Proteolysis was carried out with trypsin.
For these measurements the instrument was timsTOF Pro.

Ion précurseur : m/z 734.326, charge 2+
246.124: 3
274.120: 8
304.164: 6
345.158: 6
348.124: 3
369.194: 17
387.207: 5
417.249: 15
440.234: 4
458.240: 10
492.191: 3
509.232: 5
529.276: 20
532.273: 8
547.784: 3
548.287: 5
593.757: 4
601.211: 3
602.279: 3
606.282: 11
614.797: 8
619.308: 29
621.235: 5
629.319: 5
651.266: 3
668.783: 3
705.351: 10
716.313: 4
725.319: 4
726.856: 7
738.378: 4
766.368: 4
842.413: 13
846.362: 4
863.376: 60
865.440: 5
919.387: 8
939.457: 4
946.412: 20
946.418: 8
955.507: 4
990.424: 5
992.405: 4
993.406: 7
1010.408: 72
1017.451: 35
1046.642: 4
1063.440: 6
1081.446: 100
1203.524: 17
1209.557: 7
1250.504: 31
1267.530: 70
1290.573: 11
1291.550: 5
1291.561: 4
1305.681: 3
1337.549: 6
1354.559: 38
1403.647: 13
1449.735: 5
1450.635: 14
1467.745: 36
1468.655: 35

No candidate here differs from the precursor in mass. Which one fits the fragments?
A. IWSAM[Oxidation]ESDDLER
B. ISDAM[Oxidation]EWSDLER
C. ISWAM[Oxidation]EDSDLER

Candidate C: ISWAM[Oxidation]EDSDLER. b and y ions that find a matching peak: 9 for A, 7 for B and 11 for C.

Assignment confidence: firm, 99%
Explained peaks:
246.124 int SW-CO
274.120 int SW
304.164 y2
345.158 int SWA
348.124 int AM[Oxidation]E
369.194 b3-H2O
387.207 b3
417.249 y3
440.234 b4-H2O
458.240 b4
492.191 int SWAM[Oxidation]
532.273 y4
602.279 y5-NH3
619.308 y5
668.783 y11-H2O++
716.313 b6-H2O
725.319 precursor-H2O++
846.362 y7-NH3
863.376 y7
946.412 y8-CH4SO
992.405 y8-H2O
1010.408 y8
1017.451 y9-CH4SO
1063.440 y9-H2O
1081.446 y9
1203.524 y10-CH4SO
1250.504 y10-NH3
1267.530 y10
1337.549 y11-NH3
1354.559 y11